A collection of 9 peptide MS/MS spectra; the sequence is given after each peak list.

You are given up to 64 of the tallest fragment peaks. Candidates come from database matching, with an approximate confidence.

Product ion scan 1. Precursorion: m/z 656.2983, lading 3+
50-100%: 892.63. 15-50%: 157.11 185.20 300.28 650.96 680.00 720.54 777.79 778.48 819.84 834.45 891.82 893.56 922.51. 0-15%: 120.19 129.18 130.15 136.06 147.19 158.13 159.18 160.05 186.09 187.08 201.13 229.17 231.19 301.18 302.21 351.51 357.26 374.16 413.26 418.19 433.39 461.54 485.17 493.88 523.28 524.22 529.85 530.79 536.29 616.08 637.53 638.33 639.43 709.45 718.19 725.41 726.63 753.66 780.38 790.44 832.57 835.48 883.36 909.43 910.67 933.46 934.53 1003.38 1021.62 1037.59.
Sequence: ALDLDSSC[+125.0477]KEAADGYQR
Confidence: probable, 90%
Alternatives: nothing close
Annotation: imm. Y at 136.06, a2 or y1-H2O at 157.11, b2 at 185.20, b3 at 300.28, b4 at 413.26, y4 at 523.28, b9++ at 529.85, y5 at 638.33, y6 at 709.45, y12++ at 720.54, y13++ at 777.79, y7 at 780.38, y14++ at 834.45, y15++ at 891.82, y8 at 909.43, y9 at 1037.59

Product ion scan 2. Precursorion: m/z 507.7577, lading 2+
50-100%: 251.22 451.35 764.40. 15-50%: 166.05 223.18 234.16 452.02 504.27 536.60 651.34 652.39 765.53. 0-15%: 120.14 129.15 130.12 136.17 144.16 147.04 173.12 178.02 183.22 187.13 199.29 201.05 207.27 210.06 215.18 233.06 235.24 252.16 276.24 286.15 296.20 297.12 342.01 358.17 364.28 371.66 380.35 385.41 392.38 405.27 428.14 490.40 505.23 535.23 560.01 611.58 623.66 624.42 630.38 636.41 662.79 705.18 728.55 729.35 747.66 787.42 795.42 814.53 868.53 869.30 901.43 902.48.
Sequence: LHLFC[+125.0477]EK
Confidence: probable, 90%
Alternatives: nothing close
Annotation: imm. F at 120.14, y1-H2O at 129.15, y1 at 147.04, a2 at 223.18, b2-NH3 at 234.16, b2 at 251.22, y2 at 276.24, b3 at 364.28, y6++ at 451.35, y3 at 504.27, y4 at 651.34, y4 isotope at 652.39, y5 at 764.40, y5 isotope at 765.53, b6 at 868.53, y6 at 901.43

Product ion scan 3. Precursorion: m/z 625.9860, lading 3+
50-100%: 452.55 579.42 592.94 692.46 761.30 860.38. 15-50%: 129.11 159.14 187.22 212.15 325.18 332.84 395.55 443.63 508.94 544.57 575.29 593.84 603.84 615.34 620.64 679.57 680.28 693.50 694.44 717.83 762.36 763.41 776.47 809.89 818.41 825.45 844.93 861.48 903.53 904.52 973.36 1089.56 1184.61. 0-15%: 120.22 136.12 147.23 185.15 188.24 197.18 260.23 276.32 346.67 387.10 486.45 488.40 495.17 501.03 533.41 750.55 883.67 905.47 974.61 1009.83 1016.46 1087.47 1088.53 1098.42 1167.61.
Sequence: KAHEILPNLVC[+125.0477]C[+125.0477]SAK
Confidence: probable, 90%
Alternatives: nothing close
Annotation: y1-H2O at 129.11, y1 at 147.23, b6++ at 346.67, b7++ at 395.55, b8++ at 452.55, b9++ at 508.94, y4 at 533.41, y8++ at 544.57, b5 at 579.42, y9++ at 592.94, b6 at 692.46, b6 isotope at 693.50, y5 at 761.30, y5 isotope at 762.36, y6 at 860.38, y6 isotope at 861.48, b8 at 903.53, b8 isotope at 904.52, y7 at 973.36, b9 at 1016.46, y8 at 1087.47, y9 at 1184.61

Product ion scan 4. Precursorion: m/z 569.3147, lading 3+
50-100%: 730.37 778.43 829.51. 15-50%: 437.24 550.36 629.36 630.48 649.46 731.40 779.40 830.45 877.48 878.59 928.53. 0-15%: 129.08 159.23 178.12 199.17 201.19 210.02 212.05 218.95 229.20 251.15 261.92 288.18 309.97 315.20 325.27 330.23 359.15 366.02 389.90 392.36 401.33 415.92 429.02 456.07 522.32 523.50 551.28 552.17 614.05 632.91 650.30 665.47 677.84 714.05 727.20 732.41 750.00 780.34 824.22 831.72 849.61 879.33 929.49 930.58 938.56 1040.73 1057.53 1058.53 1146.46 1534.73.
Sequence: LHDAIVEVVTC[+125.0477]LLR
Confidence: probable, 90%
Alternatives: nothing close
Annotation: y3++ at 201.19, b2 at 251.15, y2 at 288.18, y4++ at 315.20, b6++ at 325.27, y5++ or b3 at 366.02, b7++ at 389.90, y3 at 401.33, b4 at 437.24, a5 at 522.32, b5 at 550.36, y4 at 629.36, b6 at 649.46, y5 at 730.37, y5 isotope at 731.40, b7 at 778.43, b7 isotope at 779.40, y6 at 829.51, y6 isotope at 830.45, b8 at 877.48, b8 isotope at 878.59, y7 at 928.53, y7 isotope at 929.49, y8 at 1057.53

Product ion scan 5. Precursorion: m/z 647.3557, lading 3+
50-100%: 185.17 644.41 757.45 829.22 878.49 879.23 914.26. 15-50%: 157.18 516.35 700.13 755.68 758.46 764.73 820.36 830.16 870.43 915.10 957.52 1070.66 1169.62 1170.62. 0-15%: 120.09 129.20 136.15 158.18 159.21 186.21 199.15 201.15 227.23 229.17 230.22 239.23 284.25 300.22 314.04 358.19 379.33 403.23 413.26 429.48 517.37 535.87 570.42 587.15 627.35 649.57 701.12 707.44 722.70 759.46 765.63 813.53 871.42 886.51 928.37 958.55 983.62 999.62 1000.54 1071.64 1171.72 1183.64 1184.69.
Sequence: LAVEETKGELLLQLC[+125.0477]R
Confidence: probable, 90%
Alternatives: nothing close
Annotation: a2 or y1-H2O at 157.18, b2 at 185.17, b3 at 284.25, y5++ at 379.33, y2 at 403.23, b4 at 413.26, y3 at 516.35, y3 isotope at 517.37, b10++ at 535.87, y4-NH3 at 627.35, y4 at 644.41, y10++ at 649.57, y11++ at 700.13, y12-H2O++ at 755.68, y5 at 757.45, y5 isotope at 758.46, y12++ at 764.73, y13++ at 829.22, y6 at 870.43, y6 isotope at 871.42, y14++ at 878.49, y15++ at 914.26, b9 at 957.52, b9 isotope at 958.55, y7 at 983.62, b10 at 1070.66, b10 isotope at 1071.64, y9 at 1169.62, y9 isotope at 1170.62, b11 at 1183.64, b11 isotope at 1184.69

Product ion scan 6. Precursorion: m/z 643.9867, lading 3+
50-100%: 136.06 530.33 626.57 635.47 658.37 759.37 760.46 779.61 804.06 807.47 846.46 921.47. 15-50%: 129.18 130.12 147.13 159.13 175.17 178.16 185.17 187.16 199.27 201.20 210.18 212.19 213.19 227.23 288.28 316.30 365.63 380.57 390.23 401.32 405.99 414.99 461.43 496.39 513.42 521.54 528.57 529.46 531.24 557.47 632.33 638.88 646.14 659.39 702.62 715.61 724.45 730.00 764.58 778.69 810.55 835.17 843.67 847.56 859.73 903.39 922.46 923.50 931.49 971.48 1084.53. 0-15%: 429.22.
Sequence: IIQHC[+125.0477]SNYSTQELLR
Confidence: probable, 90%
Alternatives: nothing close
Annotation: imm. Y at 136.06, y1 at 175.17, b3++ at 178.16, a2 at 199.27, y3++ at 201.20, b2 at 227.23, y2 at 288.28, y3 at 401.32, b7++ at 461.43, y8-H2O++ at 496.39, y4 at 530.33, y4 isotope at 531.24, y5 at 658.37, y5 isotope at 659.39, y6 at 759.37, b6 at 807.47, y7 at 846.46, y7 isotope at 847.56, b7-H2O at 903.39, b7 at 921.47, b7 isotope at 922.46, b8 at 1084.53

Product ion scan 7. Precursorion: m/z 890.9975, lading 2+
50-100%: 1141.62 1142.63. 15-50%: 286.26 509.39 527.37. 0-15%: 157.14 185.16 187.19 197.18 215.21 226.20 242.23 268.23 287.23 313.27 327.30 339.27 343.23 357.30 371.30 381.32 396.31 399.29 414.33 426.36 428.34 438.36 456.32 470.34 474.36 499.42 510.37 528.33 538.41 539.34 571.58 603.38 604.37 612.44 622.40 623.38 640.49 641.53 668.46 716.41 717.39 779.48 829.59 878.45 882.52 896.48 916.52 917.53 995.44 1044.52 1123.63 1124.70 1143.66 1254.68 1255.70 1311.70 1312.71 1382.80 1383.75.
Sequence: AITIAGIPQSIIEC[+125.0477]VK
Confidence: probable, 90%
Alternatives: nothing close
Annotation: a2 at 157.14, b2 at 185.16, b3-H2O at 268.23, b3 at 286.26, a4 at 371.30, b4-H2O at 381.32, b4 at 399.29, y3-H2O at 456.32, b5 at 470.34, y3 at 474.36, a6 at 499.42, b6-H2O at 509.39, b6 at 527.37, b6 isotope at 528.33, y9++ at 571.58, y4 at 603.38, y4 isotope at 604.37, a7 at 612.44, b7-H2O at 622.40, b7 at 640.49, b7 isotope at 641.53, y5 at 716.41, y5 isotope at 717.39, y6 at 829.59, y7 at 916.52, y7 isotope at 917.53, y8 at 1044.52, y9-H2O at 1123.63, y9 at 1141.62, y9 isotope at 1142.63, y10 at 1254.68, y10 isotope at 1255.70, y11 at 1311.70, y11 isotope at 1312.71, y12 at 1382.80, y12 isotope at 1383.75

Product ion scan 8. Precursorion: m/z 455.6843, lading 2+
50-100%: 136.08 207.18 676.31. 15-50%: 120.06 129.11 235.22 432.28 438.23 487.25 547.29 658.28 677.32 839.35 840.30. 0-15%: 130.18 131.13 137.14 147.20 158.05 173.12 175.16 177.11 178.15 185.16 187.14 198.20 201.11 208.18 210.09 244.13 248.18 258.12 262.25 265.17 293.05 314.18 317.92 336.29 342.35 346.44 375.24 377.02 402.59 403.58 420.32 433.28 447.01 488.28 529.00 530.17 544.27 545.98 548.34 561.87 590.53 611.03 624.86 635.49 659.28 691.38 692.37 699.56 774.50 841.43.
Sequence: AYEDGC[+125.0477]K
Confidence: probable, 90%
Alternatives: nothing close
Annotation: y1-H2O at 129.11, imm. Y at 136.08, y1 at 147.20, a2 at 207.18, b2 at 235.22, a3 at 336.29, y2 at 375.24, y6++ at 420.32, y3 at 432.28, y3 isotope at 433.28, precursor-H2O++ at 447.01, y4-NH3 at 530.17, y4 at 547.29, y4 isotope at 548.34, y5 at 676.31, y5 isotope at 677.32, y6 at 839.35, y6 isotope at 840.30

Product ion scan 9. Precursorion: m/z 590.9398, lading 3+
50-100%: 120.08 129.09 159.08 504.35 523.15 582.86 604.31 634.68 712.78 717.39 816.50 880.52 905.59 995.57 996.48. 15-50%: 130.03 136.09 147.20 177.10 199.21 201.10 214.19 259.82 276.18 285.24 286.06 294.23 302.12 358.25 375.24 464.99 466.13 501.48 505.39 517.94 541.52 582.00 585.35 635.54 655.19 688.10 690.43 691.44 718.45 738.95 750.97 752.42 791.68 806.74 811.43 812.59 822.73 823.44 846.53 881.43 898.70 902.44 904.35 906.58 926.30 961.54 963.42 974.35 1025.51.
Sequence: GFHC[+125.0477]ESSAHWPIFK
Confidence: probable, 90%
Alternatives: nothing close
Annotation: imm. F at 120.08, y1-H2O at 129.09, y1 at 147.20, imm. W at 159.08, a2 at 177.10, y2-H2O at 276.18, y2 at 294.23, y9+++ at 358.25, y4 at 504.35, y12+++ at 523.15, b9++ at 541.52, b10++ at 634.68, y5 at 690.43, y7 at 898.70, b8-H2O at 926.30

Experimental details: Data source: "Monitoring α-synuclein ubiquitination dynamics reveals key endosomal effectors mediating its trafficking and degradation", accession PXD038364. Biological source: Homo sapiens. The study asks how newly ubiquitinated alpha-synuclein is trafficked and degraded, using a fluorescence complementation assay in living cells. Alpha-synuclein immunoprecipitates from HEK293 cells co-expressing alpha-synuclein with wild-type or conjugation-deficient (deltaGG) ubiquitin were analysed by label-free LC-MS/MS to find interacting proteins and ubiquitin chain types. The protein sample was treated with trypsin for digestion. Fragments were measured at unit resolution, so match them within 0.5 m/z.